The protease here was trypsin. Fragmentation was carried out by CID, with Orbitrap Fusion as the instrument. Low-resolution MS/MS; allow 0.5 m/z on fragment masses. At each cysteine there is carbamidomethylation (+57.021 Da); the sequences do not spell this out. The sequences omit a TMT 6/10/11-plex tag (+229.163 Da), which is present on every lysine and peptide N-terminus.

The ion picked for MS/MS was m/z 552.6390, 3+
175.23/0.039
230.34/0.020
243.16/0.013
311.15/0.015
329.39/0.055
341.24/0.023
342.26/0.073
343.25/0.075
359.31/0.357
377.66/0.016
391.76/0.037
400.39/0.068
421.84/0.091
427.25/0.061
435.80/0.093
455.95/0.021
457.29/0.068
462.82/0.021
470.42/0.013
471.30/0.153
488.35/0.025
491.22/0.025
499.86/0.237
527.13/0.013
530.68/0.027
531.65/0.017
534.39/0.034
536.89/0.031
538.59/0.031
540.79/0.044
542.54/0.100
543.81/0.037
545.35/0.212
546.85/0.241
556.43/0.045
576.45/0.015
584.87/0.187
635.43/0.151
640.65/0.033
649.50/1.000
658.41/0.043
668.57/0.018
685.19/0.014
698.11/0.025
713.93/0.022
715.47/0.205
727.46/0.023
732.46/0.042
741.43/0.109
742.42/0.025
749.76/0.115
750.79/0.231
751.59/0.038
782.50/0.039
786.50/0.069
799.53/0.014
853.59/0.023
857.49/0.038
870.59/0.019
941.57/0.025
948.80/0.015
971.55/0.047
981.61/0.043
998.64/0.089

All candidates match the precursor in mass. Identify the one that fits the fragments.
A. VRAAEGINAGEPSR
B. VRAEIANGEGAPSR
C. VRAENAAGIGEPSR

The answer is VRAENAAGIGEPSR, option C. b and y ion matches: 12 for A, 12 for B and 26 for C.

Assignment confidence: 0.99
Fragment annotation: y1 +R (175.23); y3 +PS (359.31); y4 +E (488.35); y5 +G (545.35); y6 +I (658.41); y7 +G (715.47); y8 +A (786.50); y9 +A (857.49); y10 +N (971.55); b1 +V (329.39); b4²⁺ +RAE (343.25); b5 +N (799.53); b5²⁺ (400.39); b6 +A (870.59); b6²⁺ (435.80); b7 +A (941.57); b8 +G (998.64); b8²⁺ (499.86); b10²⁺ +IG (584.87); b11²⁺ +E (649.50); b12²⁺ +P (698.11); b13²⁺ +S (741.43); y3-H2O (341.24); y3-NH3 (342.26); b5-NH3 (782.50); b6-NH3 (853.59); b8-NH3 (981.61); b7²⁺ or y4-NH3 (471.30); prec-H2O³⁺ (546.85)